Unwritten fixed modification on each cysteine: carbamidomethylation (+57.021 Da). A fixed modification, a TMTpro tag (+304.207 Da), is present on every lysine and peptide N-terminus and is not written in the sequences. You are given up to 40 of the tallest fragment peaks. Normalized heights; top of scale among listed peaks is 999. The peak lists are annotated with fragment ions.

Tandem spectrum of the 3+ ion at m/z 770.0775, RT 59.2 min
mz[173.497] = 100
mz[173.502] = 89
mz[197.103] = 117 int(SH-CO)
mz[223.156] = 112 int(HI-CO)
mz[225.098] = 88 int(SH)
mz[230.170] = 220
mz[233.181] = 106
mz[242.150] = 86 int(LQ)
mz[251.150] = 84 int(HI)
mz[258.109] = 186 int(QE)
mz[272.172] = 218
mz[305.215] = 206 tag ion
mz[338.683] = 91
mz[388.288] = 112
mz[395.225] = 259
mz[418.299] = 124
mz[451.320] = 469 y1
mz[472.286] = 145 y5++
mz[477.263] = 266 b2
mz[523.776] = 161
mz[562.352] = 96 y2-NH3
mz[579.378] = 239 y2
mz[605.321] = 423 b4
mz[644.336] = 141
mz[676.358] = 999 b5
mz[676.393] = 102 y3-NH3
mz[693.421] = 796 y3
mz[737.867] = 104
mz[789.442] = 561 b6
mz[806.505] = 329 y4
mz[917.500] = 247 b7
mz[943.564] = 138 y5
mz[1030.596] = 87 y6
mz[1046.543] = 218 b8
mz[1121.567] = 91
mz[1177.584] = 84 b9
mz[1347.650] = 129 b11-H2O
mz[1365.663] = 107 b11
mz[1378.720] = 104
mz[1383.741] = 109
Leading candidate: GDGAALQEMTSHINQK (confidence 99%)
Elemental formula: C85[13C]14H164N24[15N]4O32S
Calculated mass: 2307.2138 Da
Precursor error: -1.4 ppm
Intensity explained: 76%
Bond coverage: 13 of 15

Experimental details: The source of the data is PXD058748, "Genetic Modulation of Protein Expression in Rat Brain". Derived from Rattus norvegicus. Recorded for this sample: material: whole brain. Digestion of the proteins employed trypsin. MS/MS on Orbitrap Fusion, fragmentation by HCD.